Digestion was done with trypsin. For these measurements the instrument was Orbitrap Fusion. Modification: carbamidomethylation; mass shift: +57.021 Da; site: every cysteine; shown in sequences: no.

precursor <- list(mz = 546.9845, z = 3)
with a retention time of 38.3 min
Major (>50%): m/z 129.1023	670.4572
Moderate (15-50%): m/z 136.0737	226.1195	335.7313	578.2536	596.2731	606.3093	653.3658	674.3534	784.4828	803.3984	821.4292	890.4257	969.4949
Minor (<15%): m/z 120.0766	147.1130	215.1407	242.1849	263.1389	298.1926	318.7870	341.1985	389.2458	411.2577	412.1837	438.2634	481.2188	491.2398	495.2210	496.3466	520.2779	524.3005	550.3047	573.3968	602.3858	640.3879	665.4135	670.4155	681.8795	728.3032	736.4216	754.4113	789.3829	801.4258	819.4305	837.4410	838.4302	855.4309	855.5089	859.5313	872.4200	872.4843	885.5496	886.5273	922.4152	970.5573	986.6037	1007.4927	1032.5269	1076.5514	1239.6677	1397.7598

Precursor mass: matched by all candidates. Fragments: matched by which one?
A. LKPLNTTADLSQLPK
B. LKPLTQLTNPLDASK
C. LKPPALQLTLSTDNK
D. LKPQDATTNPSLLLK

Select D (LKPQDATTNPSLLLK).

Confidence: 99%
Fragment annotation: {"129.1023": "y1-H2O+", "147.1130": "y1+", "242.1849": "b2+", "335.7313": "y6++", "411.2577": "int. PSLL", "412.1837": "int. PQDA", "573.3968": "y5+", "653.3658": "b6+", "670.4572": "y6+", "681.8795": "b13-NH3++", "754.4113": "b7+", "784.4828": "y7+", "837.4410": "b8-H2O+", "838.4302": "b8-NH3+", "885.5496": "y8+", "969.4949": "b9+", "986.6037": "y9+", "1397.7598": "y13+"}